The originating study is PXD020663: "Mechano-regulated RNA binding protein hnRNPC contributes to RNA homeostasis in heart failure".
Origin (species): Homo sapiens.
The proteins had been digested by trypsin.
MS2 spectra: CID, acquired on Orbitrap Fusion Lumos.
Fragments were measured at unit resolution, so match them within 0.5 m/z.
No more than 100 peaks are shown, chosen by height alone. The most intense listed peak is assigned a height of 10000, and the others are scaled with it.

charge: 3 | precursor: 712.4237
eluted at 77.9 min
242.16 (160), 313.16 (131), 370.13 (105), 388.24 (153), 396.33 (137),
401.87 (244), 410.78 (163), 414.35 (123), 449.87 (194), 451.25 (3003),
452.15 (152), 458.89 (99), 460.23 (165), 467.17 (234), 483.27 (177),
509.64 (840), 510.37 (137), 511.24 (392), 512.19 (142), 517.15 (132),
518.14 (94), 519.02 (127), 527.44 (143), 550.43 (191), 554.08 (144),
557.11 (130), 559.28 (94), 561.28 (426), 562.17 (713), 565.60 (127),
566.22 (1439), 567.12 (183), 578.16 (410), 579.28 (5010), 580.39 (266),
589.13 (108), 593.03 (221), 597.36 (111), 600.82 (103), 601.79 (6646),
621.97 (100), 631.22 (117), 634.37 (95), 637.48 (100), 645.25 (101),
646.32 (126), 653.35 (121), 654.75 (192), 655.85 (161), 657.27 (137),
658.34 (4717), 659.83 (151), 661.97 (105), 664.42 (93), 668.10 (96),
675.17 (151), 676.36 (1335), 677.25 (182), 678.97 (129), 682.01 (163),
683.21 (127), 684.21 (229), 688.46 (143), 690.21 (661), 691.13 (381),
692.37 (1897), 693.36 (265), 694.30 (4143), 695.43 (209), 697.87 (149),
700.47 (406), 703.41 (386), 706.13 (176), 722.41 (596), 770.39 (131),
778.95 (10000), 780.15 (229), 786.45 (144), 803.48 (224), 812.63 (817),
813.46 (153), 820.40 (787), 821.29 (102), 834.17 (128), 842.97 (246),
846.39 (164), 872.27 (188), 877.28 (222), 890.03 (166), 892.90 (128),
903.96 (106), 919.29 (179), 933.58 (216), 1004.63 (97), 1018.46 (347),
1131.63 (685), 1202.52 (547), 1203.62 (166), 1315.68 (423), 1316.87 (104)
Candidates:
1. [TMTpro]-IEDEQVLALQLQK[TMTpro] [very strong, 99%]
Mods: a TMTpro tag on the N-terminus and a TMTpro tag on K13
Formula: C83[13C]14H165N19[15N]4O29
Precursor error: -0.1 ppm
Explained intensity: 67%
Cleavages seen: 7 of 12
Species: Homo sapiens
Stretches of unproven order: I1-V6
Peak assignments: y(1) = 451.25 | y(1)+i = 452.15 | y(5)^2 = 467.17 | b(6)^2 = 509.64 | y(2)-18 = 561.28 | b(7)^2 = 566.22 | y(2) = 579.28 | y(2)+i = 580.39 | b(8)^2 = 601.79 | b(9)^2 = 658.34 | y(3) = 692.37 | y(3)+i = 693.36 | b(10)^2 = 722.41 | b(11)^2 = 778.95 | y(4)-17 = 803.48 | y(4) = 820.40 | y(4)+i = 821.29 | b(12)^2 = 842.97 | y(5) = 933.58 | b(6) = 1018.46 | b(7) = 1131.63 | b(8) = 1202.52 | b(8)+i = 1203.62 | b(9) = 1315.68 | b(9)+i = 1316.87